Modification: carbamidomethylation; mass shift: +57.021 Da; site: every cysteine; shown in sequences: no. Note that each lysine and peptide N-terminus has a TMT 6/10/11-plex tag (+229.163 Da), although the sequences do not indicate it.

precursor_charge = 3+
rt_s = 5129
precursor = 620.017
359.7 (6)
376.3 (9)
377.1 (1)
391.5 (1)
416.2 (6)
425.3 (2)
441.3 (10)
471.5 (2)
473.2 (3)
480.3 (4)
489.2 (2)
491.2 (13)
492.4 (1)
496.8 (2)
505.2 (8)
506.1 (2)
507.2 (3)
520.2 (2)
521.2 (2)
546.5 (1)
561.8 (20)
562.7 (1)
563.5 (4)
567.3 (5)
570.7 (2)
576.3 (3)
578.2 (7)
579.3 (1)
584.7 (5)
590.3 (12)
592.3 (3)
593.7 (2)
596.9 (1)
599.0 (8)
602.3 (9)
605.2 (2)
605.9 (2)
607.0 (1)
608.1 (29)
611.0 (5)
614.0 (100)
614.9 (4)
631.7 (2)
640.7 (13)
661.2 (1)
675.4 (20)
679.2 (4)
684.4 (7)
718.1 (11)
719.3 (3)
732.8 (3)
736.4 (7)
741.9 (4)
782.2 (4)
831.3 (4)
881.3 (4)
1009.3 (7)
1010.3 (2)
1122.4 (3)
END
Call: FLEYVQLGTSDK 99%
PTMs: only the fixed ones
Calculated mass: 1857.0290 Da
Cleavages seen: 7 of 11
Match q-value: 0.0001
Neutral mass: 1857.029 Da
Order taken from the database: F1-V5
Fragment annotation: y1+ = 376.3, y6-H2O++ = 416.2, b5++ = 441.3, y7-H2O++ = 480.3, y2+ = 491.2, y2+ iso1 = 492.4, b6++ = 505.2, b7++ = 561.8, y3+ = 578.2, y3+ iso1 = 579.3, b8++ = 590.3, b3-NH3+ = 602.3, parent-H2O+++ = 614.0, b9++ = 640.7, b10-H2O++ = 675.4, y4+ = 679.2, b10++ = 684.4, y5+ = 736.4

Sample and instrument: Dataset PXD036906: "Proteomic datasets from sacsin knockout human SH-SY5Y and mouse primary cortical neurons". Sample species: Mus musculus. Digested with trypsin. Which fragmentation method? CID. Low-resolution MS/MS; allow 0.5 m/z on fragment masses.